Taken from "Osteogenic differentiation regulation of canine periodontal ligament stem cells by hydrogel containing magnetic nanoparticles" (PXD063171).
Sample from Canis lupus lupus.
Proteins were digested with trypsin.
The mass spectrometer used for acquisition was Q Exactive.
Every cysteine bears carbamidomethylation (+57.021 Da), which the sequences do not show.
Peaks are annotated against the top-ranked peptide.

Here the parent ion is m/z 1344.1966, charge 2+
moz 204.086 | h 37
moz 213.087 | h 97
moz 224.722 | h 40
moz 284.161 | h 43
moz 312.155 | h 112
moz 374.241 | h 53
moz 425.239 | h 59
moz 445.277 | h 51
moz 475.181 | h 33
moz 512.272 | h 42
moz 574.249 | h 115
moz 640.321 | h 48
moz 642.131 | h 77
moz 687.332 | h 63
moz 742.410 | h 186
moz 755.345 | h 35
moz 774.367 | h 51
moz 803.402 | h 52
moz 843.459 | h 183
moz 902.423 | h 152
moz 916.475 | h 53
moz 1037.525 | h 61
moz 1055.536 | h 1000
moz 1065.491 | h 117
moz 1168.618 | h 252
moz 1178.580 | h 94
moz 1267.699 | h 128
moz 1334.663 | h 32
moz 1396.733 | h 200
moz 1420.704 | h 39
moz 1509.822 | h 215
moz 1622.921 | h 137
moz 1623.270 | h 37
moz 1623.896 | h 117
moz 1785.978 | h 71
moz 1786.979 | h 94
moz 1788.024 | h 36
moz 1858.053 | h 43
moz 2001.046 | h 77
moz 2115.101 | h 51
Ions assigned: 374.241 = y4, 445.277 = y5 +A, 742.410 = y8 +PAE, 843.459 = y9 +T, 1055.536 = y11 +PD, 1168.618 = y12 +I, 1267.699 = y13 +V, 1396.733 = y14 +E, 1509.822 = y15 +I, 1622.921 = y16 +I, 1785.978 = y17 +Y, 2001.046 = y20 +SGA, 475.181 = b4, 574.249 = b5 +V, 687.332 = b6 +L, 774.367 = b7 +S, 902.423 = b9 +GA, 1065.491 = b10 +Y, 1178.580 = b11 +I, 1420.704 = b13 +IE, 1037.525 = y11-H2O, 213.087 = internal-PD, 312.155 = internal-PDV, 425.239 = internal-PDVL, 512.272 = internal-PDVLS, 1786.979 = y17 13C
Leading candidate: DFPDVLSGAYIIEVIPDTPAEAGGLK, 0.99
Modifications: none
Formula: C123H191N27O40
Theoretical neutral mass: 2686.3742 Da
Error: +1.7 ppm
Matched intensity: 84%
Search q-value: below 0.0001
Species: Canis lupus
Precursor neutral mass: 2686.379 Da
Stretches of unproven order: D1-D4, G8-A9, P16-D17, P19-E21, G23-K26